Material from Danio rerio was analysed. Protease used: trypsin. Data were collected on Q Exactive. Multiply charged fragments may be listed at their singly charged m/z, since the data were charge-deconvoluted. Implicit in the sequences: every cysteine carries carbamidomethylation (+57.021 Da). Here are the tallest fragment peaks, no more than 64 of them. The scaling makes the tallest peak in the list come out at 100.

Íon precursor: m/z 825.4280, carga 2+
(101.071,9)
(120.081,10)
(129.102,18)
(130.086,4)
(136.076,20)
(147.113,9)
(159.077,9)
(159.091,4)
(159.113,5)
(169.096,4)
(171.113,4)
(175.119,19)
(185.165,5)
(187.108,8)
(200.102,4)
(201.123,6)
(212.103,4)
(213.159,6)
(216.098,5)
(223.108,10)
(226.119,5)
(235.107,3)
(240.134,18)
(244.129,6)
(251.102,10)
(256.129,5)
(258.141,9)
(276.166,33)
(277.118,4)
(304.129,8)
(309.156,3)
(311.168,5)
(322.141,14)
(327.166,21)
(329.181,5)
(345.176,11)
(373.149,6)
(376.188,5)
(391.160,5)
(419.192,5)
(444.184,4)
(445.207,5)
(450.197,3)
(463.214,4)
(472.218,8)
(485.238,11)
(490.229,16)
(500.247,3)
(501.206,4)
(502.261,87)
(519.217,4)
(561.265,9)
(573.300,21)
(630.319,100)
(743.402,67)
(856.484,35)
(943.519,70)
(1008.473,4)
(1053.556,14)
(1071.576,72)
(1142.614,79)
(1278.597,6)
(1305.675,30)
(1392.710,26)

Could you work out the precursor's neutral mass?
M = (m/z − 1.00728) × 2 = 1648.841 Da.

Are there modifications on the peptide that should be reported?
No, nothing to report.

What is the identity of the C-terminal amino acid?
The residue is arginine (R).

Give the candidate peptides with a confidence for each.
ASVSYAQSLLGAPETR
Assignment confidence: 99%
Runners-up: none found

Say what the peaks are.
* 101.071 = Imm-Q
* 136.076 = Imm-Y
* 159.077 = b2
* 159.113 = internal SV-CO
* 169.096 = internal AP
* 171.113 = internal LG
* 175.119 = y1
* 187.108 = internal SV
* 200.102 = internal AQ
* 201.123 = internal SL
* 216.098 = internal QS
* 223.108 = internal SY-CO
* 226.119 = internal GAP
* 235.107 = internal YA
* 240.134 = b3-H2O
* 251.102 = internal SY
* 258.141 = b3
* 276.166 = y2
* 304.129 = internal SYA-H2O
* 311.168 = internal QSL-H2O
* 322.141 = internal SYA
* 327.166 = b4-H2O
* 329.181 = internal QSL
* 345.176 = b4
* 450.197 = internal SYAQ
* 485.238 = y4-NH3
* 490.229 = b5-H2O
* 502.261 = y4
* 561.265 = b6-H2O
* 573.300 = y5
* 630.319 = y6
* 743.402 = y7
* 856.484 = y8
* 943.519 = y9
* 1071.576 = y10
* 1142.614 = y11
* 1305.675 = y12
* 1392.710 = y13

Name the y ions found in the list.
y1, y2, y4, y5, y6, y7, y8, y9, y10, y11, y12 and y13.